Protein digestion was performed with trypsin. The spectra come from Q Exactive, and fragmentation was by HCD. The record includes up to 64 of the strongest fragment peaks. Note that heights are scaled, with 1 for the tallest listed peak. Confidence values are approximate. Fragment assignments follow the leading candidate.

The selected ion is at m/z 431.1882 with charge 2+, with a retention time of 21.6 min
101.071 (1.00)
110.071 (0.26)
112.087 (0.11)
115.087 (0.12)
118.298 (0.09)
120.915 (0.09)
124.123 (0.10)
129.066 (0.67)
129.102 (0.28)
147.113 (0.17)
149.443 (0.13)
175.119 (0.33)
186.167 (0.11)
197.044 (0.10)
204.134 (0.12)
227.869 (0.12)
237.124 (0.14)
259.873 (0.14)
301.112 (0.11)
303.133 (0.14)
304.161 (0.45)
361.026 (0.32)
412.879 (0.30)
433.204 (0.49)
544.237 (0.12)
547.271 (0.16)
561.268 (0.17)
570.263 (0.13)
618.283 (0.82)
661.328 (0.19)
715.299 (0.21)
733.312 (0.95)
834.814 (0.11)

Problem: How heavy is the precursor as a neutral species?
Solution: Applying (m/z − 1.00728) × 2 yields 860.362 Da.

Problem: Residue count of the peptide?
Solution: Residue count: 8.

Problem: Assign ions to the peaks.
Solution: {"175.119": "y1 +R", "304.161": "y2 +E", "433.204": "y3 +E", "618.283": "y5 +GQ", "733.312": "y6 +D", "129.066": "b2 +GA", "301.112": "b4 +DG", "544.237": "y4-NH3", "715.299": "y6-H2O", "101.071": "a2", "112.087": "immonium R-NH3"}

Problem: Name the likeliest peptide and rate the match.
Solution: {"GADGQEER": "very strong"}

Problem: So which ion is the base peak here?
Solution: The ion a2 gives the peak at m/z 101.071; it corresponds to the first 2 residues (GA), charge 1+, minus CO.